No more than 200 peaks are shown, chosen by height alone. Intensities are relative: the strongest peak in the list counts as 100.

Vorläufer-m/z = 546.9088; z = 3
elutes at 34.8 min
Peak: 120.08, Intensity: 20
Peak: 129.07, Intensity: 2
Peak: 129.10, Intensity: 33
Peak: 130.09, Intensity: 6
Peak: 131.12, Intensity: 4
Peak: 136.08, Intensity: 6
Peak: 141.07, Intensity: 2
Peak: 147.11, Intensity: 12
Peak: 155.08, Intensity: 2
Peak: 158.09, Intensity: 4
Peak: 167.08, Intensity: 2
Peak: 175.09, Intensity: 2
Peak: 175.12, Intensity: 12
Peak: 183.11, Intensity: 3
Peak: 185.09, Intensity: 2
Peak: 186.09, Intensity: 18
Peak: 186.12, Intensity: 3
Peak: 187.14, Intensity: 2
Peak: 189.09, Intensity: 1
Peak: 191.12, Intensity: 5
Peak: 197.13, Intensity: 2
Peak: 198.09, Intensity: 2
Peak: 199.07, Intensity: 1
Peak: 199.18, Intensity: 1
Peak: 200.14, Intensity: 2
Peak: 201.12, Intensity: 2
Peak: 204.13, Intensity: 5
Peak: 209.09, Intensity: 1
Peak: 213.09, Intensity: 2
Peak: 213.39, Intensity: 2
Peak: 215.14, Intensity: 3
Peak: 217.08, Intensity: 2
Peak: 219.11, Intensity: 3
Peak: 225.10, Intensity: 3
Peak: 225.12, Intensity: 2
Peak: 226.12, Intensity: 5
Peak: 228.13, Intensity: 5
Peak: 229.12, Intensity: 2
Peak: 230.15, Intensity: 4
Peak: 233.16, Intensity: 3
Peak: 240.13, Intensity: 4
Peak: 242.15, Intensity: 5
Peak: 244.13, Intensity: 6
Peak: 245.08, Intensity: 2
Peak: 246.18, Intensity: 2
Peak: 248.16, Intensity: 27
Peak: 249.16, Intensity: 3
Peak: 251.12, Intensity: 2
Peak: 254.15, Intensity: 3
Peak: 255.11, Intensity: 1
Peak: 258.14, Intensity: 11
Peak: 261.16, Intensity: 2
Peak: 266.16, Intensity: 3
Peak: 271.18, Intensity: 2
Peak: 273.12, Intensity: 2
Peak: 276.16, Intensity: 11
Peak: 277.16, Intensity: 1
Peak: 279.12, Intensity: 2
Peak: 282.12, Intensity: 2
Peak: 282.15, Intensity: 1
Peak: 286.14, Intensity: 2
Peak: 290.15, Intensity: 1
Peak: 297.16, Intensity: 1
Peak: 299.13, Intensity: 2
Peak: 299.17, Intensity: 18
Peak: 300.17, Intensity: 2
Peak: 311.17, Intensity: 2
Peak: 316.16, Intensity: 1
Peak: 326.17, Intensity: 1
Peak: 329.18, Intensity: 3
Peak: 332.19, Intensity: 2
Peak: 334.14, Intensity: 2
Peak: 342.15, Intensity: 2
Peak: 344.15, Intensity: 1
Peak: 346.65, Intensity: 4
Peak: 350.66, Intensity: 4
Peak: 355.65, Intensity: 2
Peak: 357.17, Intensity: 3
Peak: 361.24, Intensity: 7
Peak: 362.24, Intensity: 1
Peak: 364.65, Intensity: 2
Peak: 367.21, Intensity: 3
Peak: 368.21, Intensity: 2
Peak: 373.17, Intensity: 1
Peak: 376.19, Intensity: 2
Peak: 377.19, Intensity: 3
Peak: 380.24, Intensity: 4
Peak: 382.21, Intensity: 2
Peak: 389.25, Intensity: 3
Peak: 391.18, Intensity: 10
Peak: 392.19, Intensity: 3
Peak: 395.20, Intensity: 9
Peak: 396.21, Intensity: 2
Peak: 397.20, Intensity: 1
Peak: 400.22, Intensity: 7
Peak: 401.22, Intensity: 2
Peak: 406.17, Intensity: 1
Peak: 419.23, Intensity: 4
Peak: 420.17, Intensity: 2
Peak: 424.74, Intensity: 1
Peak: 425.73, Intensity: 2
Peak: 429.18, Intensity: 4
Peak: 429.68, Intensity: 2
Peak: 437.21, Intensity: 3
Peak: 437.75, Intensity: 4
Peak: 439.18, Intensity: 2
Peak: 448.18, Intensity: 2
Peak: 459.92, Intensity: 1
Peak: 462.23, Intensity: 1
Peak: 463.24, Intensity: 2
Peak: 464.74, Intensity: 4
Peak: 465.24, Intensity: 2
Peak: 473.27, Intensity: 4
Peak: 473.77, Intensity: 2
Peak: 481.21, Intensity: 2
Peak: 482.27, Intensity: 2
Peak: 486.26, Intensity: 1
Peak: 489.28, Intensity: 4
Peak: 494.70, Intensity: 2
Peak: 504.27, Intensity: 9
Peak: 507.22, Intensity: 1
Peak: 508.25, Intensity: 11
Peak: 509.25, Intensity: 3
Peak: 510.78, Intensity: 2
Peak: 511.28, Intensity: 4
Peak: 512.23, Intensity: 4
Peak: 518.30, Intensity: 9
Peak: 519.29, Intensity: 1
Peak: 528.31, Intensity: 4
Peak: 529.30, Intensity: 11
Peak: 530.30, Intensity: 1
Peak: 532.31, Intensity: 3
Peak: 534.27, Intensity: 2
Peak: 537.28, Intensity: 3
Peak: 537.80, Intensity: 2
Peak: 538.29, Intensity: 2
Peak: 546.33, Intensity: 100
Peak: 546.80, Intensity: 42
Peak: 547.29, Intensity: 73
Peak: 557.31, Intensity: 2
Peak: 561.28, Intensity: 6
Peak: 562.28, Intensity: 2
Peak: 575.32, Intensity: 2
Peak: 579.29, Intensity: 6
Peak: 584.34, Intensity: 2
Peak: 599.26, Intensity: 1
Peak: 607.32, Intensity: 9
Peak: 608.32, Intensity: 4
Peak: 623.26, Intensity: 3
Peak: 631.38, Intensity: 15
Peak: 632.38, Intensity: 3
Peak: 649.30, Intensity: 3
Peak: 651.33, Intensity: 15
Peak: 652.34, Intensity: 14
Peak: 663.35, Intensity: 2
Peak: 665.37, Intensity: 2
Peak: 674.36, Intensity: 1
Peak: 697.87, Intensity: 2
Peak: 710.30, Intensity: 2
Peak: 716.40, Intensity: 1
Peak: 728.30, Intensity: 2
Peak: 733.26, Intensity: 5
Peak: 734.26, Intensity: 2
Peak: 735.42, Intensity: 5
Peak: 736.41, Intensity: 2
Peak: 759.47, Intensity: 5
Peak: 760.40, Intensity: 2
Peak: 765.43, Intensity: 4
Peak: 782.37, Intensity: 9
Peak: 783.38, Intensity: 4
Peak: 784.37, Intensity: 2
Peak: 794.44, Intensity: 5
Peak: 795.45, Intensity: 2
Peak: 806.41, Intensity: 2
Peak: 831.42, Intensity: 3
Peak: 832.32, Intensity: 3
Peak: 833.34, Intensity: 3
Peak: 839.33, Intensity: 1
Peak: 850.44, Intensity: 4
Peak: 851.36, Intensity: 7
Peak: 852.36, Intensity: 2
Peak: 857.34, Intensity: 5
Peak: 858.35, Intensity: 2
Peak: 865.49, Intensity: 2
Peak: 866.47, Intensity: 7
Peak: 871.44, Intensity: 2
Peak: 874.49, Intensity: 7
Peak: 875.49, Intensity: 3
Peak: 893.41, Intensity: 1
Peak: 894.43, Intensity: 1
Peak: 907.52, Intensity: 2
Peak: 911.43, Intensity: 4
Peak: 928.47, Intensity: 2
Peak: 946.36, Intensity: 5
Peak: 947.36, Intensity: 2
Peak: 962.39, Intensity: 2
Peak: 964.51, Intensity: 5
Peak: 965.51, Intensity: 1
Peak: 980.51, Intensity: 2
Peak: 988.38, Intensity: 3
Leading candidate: HKMDSEEMFIDEK
Match confidence: 99%
Also possible: -
Modifications: none
Calculated mass: 1637.7065 Da
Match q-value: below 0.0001
Residues whose order the peaks leave open: H1-K2
Peak labels: 120.08 Imm-F, 129.10 y1-H2O, 130.09 y1-NH3, 147.11 y1, 258.14 y2-H2O, 266.16 b2, 276.16 y2, 277.16 y2 M+1, 326.17 y5++, 355.65 b6-H2O++, 364.65 b6++, 373.17 y3-H2O, 376.19 int. FID, 391.18 y3, 397.20 b3, 420.17 b7-H2O++, 429.18 b7++, 429.68 b7++ M+1, 494.70 b8++, 504.27 y4, 507.22 int. MFID, 512.23 b4, 599.26 b5, 651.33 y5, 728.30 b6, 782.37 y6, 783.38 y6 M+1, 839.33 b7-H2O, 857.34 b7, 893.41 y7-H2O, 988.38 b8

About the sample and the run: The sample analysed here came from Maribacter sp. MAR_2009_72. Cells pelleted, bead-beating lysis, short SDS-PAGE run, in-gel trypsin digestion, C18 desalting; EASY-nLC 1200 with self-packed C18 column, 85 min gradient, Q Exactive HF data-dependent top 15 acquisition, label-free quantification. Recorded for this sample: strain: MAR_2009_72 (DSM 29384); material: cells; medium: HaHa_100V with 0.3 g/L casamino acids; treatment: galactose; dose: 2 g/L; time: harvest at OD600 0.25. Digestion was done with trypsin. Instrument and fragmentation method: Q Exactive HF, HCD.